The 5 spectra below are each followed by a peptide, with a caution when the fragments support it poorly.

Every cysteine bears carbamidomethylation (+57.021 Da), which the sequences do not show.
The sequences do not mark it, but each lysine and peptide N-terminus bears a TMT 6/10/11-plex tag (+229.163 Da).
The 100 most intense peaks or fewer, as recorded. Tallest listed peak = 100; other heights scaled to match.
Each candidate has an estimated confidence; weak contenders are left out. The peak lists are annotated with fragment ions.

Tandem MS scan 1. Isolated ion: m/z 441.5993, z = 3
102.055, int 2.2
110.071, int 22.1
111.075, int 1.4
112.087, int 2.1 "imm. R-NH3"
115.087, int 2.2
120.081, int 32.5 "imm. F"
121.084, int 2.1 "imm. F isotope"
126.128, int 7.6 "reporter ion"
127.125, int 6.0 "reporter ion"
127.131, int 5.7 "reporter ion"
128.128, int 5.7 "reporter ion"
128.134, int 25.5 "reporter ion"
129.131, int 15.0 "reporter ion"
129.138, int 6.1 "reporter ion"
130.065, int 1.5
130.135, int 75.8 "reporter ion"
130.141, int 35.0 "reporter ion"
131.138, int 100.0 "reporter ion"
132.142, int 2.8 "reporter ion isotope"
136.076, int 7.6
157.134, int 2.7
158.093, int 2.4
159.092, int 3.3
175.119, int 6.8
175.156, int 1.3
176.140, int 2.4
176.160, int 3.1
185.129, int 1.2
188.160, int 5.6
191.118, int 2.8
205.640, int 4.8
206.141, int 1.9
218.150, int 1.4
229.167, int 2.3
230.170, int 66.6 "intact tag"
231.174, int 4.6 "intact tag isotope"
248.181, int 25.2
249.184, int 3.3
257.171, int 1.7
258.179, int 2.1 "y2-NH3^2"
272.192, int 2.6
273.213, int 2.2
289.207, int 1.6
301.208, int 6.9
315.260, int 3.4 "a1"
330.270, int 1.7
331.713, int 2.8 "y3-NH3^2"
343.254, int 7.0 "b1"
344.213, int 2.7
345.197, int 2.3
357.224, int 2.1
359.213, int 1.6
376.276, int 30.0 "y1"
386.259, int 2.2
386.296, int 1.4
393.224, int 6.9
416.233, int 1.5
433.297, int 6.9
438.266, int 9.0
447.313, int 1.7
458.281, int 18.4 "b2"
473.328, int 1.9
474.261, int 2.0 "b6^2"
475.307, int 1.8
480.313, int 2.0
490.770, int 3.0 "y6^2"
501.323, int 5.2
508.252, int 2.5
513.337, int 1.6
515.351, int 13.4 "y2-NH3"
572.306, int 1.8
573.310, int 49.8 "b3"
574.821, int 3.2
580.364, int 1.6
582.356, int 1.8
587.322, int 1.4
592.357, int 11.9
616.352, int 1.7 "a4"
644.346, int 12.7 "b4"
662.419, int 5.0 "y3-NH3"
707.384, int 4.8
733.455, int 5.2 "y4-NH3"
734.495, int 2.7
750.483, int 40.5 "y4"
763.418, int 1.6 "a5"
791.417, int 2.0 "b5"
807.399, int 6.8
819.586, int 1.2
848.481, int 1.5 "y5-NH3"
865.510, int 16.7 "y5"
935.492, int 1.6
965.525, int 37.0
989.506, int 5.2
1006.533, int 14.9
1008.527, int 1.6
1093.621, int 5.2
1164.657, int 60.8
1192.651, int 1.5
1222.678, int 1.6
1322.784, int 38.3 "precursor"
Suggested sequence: LDDAFRK (0.99)
Modified residues: only the fixed ones; Calculated monoisotopic mass: 1321.7760 Da; Bond coverage: 6 of 6

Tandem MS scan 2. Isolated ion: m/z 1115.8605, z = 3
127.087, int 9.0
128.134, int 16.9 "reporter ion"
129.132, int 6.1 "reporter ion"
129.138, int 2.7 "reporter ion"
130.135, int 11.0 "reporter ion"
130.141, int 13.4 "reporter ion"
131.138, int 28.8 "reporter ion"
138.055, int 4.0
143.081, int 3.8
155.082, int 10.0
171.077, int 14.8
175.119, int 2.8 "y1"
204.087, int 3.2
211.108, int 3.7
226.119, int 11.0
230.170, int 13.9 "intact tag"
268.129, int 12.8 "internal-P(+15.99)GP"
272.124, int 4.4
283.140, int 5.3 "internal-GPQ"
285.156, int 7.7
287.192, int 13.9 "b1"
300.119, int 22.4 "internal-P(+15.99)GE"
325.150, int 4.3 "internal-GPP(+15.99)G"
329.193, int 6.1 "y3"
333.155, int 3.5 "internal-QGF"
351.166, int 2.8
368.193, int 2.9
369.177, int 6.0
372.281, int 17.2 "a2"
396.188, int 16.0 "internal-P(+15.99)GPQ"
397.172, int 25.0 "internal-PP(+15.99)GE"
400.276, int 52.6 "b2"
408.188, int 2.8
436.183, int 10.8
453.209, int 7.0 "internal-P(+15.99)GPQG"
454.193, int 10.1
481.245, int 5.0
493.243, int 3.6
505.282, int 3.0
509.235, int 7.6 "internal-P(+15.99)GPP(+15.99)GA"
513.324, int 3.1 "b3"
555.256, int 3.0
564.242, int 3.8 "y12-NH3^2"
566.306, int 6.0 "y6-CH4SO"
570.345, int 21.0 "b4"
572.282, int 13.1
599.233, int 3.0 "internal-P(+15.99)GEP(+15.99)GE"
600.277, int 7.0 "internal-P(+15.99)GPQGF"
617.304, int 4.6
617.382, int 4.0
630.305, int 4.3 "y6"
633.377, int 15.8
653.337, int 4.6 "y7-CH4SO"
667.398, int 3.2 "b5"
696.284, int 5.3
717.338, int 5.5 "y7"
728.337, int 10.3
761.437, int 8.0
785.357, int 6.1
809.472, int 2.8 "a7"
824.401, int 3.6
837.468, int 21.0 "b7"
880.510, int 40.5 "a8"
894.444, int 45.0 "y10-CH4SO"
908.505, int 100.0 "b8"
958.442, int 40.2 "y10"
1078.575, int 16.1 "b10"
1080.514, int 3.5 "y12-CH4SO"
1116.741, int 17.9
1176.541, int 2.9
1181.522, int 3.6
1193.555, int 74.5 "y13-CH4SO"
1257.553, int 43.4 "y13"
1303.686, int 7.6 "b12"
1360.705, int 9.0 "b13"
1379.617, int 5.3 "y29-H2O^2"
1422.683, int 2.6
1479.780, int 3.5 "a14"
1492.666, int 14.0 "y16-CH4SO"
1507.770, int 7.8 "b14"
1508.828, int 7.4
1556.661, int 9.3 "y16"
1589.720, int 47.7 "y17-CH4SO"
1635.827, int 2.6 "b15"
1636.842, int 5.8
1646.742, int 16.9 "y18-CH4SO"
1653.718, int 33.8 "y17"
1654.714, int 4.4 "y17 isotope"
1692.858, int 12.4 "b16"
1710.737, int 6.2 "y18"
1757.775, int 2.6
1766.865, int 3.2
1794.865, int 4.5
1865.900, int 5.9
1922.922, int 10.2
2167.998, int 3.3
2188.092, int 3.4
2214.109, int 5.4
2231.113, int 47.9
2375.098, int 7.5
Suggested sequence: GLP(+15.99)GPP(+15.99)GAP(+15.99)GPQGFQGPP(+15.99)GEP(+15.99)GEP(+15.99)GASGPM(+15.99)GPR (0.60); or GLP(+15.99)GPP(+15.99)GAP(+15.99)GPQGFQGPP(+15.99)GEP(+15.99)GEP(+15.99)GASGP(+15.99)MGPR (0.15)

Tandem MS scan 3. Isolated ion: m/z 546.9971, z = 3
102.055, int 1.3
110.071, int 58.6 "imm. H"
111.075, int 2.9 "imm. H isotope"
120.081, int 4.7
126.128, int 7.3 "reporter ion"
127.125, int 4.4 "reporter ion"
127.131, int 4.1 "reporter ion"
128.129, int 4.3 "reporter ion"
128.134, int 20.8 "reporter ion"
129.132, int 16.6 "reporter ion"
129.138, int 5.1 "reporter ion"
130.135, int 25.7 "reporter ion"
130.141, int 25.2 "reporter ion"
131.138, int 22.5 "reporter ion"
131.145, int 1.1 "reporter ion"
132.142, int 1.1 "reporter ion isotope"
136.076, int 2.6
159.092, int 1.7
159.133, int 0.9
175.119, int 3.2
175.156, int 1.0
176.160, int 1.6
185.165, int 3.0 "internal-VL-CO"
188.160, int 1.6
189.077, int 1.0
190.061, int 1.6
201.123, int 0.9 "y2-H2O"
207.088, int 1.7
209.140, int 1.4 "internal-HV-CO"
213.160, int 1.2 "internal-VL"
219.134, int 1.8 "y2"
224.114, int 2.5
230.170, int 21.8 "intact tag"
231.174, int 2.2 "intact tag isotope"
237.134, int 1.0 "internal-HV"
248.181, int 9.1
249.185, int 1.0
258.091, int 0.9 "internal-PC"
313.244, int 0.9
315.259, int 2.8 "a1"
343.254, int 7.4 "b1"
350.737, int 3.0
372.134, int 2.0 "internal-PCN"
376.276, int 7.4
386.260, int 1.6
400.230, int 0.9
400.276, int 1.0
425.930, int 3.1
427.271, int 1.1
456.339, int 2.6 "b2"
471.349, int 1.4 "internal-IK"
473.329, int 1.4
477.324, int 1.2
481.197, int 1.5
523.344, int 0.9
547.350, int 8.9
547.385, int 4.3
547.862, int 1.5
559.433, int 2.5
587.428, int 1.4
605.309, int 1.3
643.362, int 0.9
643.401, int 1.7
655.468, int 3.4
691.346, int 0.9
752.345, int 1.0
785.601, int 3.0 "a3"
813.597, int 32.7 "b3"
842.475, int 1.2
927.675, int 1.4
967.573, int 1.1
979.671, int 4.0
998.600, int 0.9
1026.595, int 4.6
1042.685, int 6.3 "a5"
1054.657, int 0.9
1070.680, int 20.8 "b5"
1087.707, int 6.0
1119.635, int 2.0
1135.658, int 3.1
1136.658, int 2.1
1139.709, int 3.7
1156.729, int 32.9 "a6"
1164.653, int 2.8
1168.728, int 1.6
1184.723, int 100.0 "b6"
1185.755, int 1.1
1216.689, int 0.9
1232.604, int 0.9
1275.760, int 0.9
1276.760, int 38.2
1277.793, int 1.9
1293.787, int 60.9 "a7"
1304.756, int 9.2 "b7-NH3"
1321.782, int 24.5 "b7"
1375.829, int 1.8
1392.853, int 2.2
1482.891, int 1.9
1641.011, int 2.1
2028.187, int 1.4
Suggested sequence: IIKPCNHVLS (0.99)
Modified residues: only the fixed ones; Calculated monoisotopic mass: 1637.9693 Da; Bond coverage: 7 of 9

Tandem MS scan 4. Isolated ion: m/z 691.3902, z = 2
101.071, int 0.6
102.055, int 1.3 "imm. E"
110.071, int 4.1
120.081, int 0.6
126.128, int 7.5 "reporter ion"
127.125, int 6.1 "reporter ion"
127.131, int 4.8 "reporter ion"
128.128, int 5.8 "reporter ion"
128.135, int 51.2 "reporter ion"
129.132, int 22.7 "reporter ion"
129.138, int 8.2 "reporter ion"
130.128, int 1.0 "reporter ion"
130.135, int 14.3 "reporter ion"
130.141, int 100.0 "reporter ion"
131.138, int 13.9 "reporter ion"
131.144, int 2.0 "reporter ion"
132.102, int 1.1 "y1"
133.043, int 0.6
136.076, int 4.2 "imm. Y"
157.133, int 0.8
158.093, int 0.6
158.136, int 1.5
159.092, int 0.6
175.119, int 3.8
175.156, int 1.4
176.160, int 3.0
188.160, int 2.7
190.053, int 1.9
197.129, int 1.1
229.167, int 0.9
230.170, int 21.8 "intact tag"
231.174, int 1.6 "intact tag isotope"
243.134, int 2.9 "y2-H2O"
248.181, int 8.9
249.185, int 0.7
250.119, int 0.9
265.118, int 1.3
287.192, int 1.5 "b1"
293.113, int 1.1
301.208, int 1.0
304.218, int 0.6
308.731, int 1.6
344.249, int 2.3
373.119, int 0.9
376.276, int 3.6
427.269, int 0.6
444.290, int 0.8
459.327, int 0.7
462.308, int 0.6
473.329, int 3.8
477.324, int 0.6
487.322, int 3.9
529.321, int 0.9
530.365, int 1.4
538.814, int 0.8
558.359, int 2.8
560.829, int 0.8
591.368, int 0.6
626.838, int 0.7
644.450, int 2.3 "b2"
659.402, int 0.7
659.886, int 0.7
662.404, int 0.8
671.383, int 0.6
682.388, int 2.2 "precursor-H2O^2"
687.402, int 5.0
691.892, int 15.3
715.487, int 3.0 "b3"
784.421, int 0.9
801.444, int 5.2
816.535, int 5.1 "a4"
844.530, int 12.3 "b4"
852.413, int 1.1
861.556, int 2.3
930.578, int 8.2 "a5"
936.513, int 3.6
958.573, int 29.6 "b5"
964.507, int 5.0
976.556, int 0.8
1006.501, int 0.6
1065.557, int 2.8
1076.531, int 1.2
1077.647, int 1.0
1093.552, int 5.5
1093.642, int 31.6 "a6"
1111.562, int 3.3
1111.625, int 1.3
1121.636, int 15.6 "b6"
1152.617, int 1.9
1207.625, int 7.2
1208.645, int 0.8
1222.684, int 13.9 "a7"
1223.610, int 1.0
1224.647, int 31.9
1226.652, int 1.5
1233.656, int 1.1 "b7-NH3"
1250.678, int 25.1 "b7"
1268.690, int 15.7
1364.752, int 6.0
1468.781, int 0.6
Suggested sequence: GKAENYEL (0.98)
Modified residues: only the fixed ones; Calculated monoisotopic mass: 1380.7655 Da; Bond coverage: 7 of 7

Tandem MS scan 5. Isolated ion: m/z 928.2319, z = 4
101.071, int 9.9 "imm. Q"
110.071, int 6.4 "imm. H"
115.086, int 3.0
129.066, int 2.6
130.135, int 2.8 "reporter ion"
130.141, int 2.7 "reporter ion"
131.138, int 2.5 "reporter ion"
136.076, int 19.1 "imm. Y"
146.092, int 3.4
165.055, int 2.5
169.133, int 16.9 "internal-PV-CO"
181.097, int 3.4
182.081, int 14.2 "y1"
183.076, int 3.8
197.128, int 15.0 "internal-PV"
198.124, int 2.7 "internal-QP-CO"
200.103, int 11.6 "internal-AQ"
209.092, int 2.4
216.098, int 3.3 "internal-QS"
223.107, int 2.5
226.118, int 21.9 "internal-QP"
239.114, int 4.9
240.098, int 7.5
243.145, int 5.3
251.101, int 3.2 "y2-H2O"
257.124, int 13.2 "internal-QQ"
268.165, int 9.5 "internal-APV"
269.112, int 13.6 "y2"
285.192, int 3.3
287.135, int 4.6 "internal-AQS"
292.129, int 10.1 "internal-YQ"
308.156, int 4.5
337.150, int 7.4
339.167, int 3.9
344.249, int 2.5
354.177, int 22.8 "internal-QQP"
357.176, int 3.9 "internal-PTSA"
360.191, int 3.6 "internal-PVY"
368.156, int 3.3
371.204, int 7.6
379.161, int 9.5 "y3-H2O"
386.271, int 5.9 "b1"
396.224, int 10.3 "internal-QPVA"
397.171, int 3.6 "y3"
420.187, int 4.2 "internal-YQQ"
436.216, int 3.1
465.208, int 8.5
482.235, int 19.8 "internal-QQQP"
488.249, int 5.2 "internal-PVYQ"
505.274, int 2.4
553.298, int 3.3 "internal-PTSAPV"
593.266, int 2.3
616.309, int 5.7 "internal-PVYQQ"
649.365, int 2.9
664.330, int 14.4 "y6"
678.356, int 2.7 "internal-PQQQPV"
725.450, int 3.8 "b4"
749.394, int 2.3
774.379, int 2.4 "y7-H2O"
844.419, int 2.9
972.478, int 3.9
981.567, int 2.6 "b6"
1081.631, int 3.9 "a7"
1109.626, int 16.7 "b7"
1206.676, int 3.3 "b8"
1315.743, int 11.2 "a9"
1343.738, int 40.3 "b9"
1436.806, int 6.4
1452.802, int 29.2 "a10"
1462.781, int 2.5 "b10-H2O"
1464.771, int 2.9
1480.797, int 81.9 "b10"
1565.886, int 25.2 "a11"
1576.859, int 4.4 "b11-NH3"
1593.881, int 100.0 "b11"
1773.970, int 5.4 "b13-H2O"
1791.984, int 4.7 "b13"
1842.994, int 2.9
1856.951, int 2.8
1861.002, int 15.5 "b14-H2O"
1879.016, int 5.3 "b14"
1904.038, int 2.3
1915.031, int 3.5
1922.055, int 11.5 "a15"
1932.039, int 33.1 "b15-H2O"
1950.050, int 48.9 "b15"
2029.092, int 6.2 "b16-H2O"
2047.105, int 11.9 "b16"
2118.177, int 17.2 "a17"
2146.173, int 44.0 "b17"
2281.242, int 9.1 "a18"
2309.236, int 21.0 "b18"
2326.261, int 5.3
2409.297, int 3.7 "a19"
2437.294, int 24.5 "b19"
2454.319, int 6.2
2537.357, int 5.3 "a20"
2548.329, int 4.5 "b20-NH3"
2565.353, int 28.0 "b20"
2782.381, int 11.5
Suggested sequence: RPLEQQQPHHIPTSAPVYQQPQQQPVAQSY (0.99)
Modified residues: only the fixed ones; Calculated monoisotopic mass: 3708.8964 Da; Bond coverage: 20 of 29

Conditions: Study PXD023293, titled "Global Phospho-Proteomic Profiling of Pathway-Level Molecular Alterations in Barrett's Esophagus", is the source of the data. Origin (species): Homo sapiens. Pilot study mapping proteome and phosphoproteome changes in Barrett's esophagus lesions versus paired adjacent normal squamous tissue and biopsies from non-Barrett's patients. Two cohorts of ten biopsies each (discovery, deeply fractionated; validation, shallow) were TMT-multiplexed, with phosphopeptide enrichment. Protease for the digest: trypsin. Recorded on Q Exactive HF-X. Where isotope peaks gave a fragment's charge, it was converted to its singly charged m/z.